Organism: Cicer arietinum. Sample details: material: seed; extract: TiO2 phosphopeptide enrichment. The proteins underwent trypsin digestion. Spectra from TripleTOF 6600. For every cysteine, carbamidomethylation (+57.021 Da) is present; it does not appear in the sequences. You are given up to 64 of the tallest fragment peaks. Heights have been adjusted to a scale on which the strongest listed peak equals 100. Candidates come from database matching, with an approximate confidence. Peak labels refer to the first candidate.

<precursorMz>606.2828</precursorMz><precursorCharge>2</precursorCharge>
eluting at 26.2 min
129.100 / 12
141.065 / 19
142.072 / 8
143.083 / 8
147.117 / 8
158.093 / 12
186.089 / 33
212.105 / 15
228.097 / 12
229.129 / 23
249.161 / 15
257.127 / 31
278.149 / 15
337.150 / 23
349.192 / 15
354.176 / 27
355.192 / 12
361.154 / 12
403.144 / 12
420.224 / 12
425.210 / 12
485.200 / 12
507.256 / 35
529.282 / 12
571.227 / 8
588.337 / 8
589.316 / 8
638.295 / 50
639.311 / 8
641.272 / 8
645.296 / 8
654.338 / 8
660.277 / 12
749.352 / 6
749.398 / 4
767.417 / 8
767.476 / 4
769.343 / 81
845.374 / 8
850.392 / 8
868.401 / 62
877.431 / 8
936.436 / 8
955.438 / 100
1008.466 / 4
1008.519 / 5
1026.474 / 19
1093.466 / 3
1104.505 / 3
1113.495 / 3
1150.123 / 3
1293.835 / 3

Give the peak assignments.
- 278.149: y_2 +MK
- 349.192: y_3 +A
- 420.224: y_4 +A
- 507.256: y_5 +S
- 638.295: y_6 +M
- 769.343: y_7 +M
- 868.401: y_8 +V
- 955.438: y_9 +S
- 1026.474: y_10 +A
- 186.089: b_3 +GGA
- 257.127: b_4 +A
- 129.100: y_1-H2O
- 850.392: y_8-H2O
- 1008.466: y_10-H2O
- 425.210: b_6-H2O
- 845.374: b_10-H2O
- 158.093: a_3
- 229.129: a_4
- 143.083: int AA
- 361.154: int MSAA

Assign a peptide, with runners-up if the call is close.
GGAASVMMSAAMK
Match probability: 99%

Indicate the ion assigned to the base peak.
The peak at m/z 955.438 belongs to y_9, i.e. the last 9 residues (SVMMSAAMK), charge 1+.

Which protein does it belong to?
Late embryogenesis abundant protein D-34 isoform X1 (LOC101490476, A0A1S2XY68), residues 52 to 64.

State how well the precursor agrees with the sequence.
Calculated m/z 606.2827 implies an error of +0.2 ppm.